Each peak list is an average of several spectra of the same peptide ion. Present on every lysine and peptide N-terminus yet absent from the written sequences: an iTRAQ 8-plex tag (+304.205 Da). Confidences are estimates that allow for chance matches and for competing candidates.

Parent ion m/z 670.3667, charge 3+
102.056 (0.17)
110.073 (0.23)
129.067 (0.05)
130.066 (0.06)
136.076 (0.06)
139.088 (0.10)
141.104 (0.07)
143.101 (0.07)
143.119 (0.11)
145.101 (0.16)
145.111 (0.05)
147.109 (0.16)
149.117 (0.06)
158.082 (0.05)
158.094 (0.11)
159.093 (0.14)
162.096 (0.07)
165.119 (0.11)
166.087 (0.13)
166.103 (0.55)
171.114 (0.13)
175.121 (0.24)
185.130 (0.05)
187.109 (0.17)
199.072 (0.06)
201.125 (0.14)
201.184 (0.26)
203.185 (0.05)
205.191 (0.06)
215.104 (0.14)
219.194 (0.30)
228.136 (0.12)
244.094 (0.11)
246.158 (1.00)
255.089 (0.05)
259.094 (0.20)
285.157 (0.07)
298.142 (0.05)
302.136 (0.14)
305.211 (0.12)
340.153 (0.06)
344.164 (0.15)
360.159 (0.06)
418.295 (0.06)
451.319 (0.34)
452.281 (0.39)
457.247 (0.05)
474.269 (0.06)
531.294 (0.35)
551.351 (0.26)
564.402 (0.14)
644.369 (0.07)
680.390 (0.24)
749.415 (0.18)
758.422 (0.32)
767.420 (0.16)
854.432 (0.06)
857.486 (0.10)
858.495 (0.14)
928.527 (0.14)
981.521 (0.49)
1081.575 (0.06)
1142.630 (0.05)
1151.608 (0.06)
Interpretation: FVESVDVAVN(deam)LGIDAR (almost certain)
PTMs: deamidation on N10 | Chemical formula: C82[13C]7H145N22[15N]O29 | Monoisotopic mass: 2008.0784 Da | Explained intensity: 44% | Cleavages seen: 11 of 15 | Species: Escherichia coli
Ion assignments:
102.056 (0.17) [immonium E]
110.073 (0.23) [unknown]
129.067 (0.05) [unknown]
130.066 (0.06) [unknown]
136.076 (0.06) [unknown]
139.088 (0.10) [unknown]
141.104 (0.07) [unknown]
143.101 (0.07) [unknown]
143.119 (0.11) [unknown]
145.101 (0.16) [unknown]
145.111 (0.05) [unknown]
147.109 (0.16) [unknown]
149.117 (0.06) [unknown]
158.082 (0.05) [unknown]
158.094 (0.11) [y1-NH3]
159.093 (0.14) [unknown]
162.096 (0.07) [unknown]
165.119 (0.11) [unknown]
166.087 (0.13) [unknown]
166.103 (0.55) [unknown]
171.114 (0.13) [unknown]
175.121 (0.24) [y1]
185.130 (0.05) [unknown]
187.109 (0.17) [unknown]
199.072 (0.06) [unknown]
201.125 (0.14) [unknown]
201.184 (0.26) [unknown]
203.185 (0.05) [unknown]
205.191 (0.06) [unknown]
215.104 (0.14) [unknown]
219.194 (0.30) [unknown]
228.136 (0.12) [unknown]
244.094 (0.11) [unknown]
246.158 (1.00) [y2]
255.089 (0.05) [unknown]
259.094 (0.20) [unknown]
285.157 (0.07) [unknown]
298.142 (0.05) [unknown]
302.136 (0.14) [int(SVD)]
305.211 (0.12) [whole tag]
340.153 (0.06) [unknown]
344.164 (0.15) [y3-NH3]
360.159 (0.06) [unknown]
418.295 (0.06) [unknown]
451.319 (0.34) [unknown]
452.281 (0.39) [b1]
457.247 (0.05) [y4-NH3]
474.269 (0.06) [y4]
531.294 (0.35) [y5]
551.351 (0.26) [b2]
564.402 (0.14) [unknown]
644.369 (0.07) [y6]
680.390 (0.24) [b3]
749.415 (0.18) [b4-H2O]
758.422 (0.32) [unknown]
767.420 (0.16) [b4]
854.432 (0.06) [unknown]
857.486 (0.10) [unknown]
858.495 (0.14) [y8]
928.527 (0.14) [unknown]
981.521 (0.49) [b6]
1081.575 (0.06) [unknown]
1142.630 (0.05) [unknown]
1151.608 (0.06) [b8]

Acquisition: Species: Escherichia coli. Fragmentation type: HCD.